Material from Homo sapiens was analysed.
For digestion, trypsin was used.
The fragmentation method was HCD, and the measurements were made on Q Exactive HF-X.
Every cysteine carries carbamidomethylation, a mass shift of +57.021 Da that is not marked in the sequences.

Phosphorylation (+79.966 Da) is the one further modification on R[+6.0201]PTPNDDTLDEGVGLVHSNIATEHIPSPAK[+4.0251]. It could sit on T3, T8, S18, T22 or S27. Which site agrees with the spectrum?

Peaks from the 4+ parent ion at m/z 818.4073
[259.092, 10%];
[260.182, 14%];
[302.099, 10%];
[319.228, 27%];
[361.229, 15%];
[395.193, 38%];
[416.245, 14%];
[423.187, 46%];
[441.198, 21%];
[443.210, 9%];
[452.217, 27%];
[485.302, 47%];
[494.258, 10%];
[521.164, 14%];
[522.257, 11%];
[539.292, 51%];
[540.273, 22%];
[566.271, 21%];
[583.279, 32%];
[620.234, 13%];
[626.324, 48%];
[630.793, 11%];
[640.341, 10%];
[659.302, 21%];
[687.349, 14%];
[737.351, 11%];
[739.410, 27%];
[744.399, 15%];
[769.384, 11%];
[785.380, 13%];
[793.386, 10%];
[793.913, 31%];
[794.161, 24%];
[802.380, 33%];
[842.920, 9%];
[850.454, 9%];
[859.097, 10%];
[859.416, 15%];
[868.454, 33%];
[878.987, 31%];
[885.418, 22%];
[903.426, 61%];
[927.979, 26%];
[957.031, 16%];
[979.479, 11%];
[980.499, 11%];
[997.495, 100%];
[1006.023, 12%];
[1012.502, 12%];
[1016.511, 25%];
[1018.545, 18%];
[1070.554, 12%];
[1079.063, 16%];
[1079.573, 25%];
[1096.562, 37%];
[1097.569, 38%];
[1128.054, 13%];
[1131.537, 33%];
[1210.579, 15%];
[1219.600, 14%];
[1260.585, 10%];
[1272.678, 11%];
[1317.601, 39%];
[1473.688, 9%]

R[+6.0201]PTPNDDTLDEGVGLVHSNIATEHIPS[+79.9663]PAK[+4.0251], modified at S27. The assignment to S27 agrees with y5 at 583.279, b24^3 at 859.097 and b23^2 at 1219.600, while the assignment to T22 does not. What is seen for y5 at 583.279, b19^2 at 1012.502 and b23^2 at 1219.600 fits S27 and does not fit S18. Modification at S27 explains b8 at 903.426, b10 at 1131.537 and b12 at 1317.601; modification at T8 does not.

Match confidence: confident
Assignments:
mz,ion
997.495,y19-17^2
903.426,b8
485.302,y5-98
1317.601,b12
802.380,b7
1131.537,b10
583.279,y5
793.913,precursor-98^4
878.987,y17-98^2
452.217,b8^2
319.228,y3
927.979,y17^2
1016.511,b9
1079.573,y21-98^2+i
794.161,precursor-98^4+i
885.418,b8-18
566.271,b10^2
659.302,b12^2
957.031,y19-98^2
1079.063,y21-98^2
744.399,y14-98^2
361.229,b3
1210.579,b23-18^2
260.182,b2
1219.600,b23^2
687.349,b6
785.380,b15-17^2
1128.054,y21^2
1012.502,b19^2
1006.023,y19^2
1070.554,y20^2
737.351,b14^2
630.793,b11^2
302.099,DEG internal
1260.585,b11
793.386,y14^2
859.097,b24^3
443.210,b8-18^2
1473.688,b14
842.920,y15^2